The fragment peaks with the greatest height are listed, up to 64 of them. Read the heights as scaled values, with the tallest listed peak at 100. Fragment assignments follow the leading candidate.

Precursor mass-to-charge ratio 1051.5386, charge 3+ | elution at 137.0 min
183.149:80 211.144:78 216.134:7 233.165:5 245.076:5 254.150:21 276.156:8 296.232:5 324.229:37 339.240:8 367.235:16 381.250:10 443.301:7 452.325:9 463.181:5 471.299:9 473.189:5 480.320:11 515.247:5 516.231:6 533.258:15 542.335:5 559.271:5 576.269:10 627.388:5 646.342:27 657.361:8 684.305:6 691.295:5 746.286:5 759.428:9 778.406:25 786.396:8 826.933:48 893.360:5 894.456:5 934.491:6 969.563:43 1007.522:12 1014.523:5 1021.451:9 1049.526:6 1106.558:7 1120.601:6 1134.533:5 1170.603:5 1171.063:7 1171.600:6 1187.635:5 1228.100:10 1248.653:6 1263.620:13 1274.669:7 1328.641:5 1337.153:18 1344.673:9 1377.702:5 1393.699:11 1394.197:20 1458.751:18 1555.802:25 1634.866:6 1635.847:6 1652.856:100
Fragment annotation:
m/z 183.149: internal PI-CO
m/z 211.144: internal PI
m/z 216.134: internal SK
m/z 245.076: internal DE
m/z 254.150: b3
m/z 276.156: y2
m/z 324.229: internal PII
m/z 339.240: a4
m/z 367.235: b4
m/z 452.325: a5
m/z 463.181: internal FADE
m/z 471.299: internal PIIF
m/z 473.189: internal DELD
m/z 480.320: b5
m/z 515.247: y4-H2O
m/z 516.231: y4-NH3
m/z 533.258: y4
m/z 542.335: internal PIIFA
m/z 627.388: b6
m/z 646.342: y5
m/z 657.361: internal PIIFAD
m/z 759.428: y6
m/z 778.406: y14²⁺
m/z 826.933: y15²⁺
m/z 934.491: y17²⁺
m/z 969.563: y8
m/z 1049.526: y19²⁺
m/z 1170.603: b11
m/z 1171.600: b11 13C
m/z 1187.635: y10
m/z 1228.100: y22²⁺
m/z 1263.620: y23²⁺
m/z 1274.669: y11
m/z 1328.641: y24-NH3²⁺
m/z 1337.153: y24²⁺
m/z 1344.673: y12-NH3
m/z 1393.699: y25²⁺
m/z 1394.197: y25²⁺ 13C
m/z 1458.751: y13
m/z 1555.802: y14
m/z 1652.856: y15
Peptide candidates:
1. GVPIIFADELDDSKPPPSSSMPLILQEEK (secure)
Formula: C141H226N32O47S; Theoretical neutral mass: 3151.5999 Da; Mass error: -1.9 ppm; Bond coverage: 18 of 28; Taxon: Homo sapiens

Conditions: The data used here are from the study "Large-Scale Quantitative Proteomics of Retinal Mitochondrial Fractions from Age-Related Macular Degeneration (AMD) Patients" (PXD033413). Sample source (organism): Homo sapiens. Conditions of this sample: material: retinal pigment epithelium, organelle-enriched fraction; clinical group: no AMD (Minnesota Grading System stage 1). Proteins were digested with trypsin. Spectra from Orbitrap Fusion Lumos.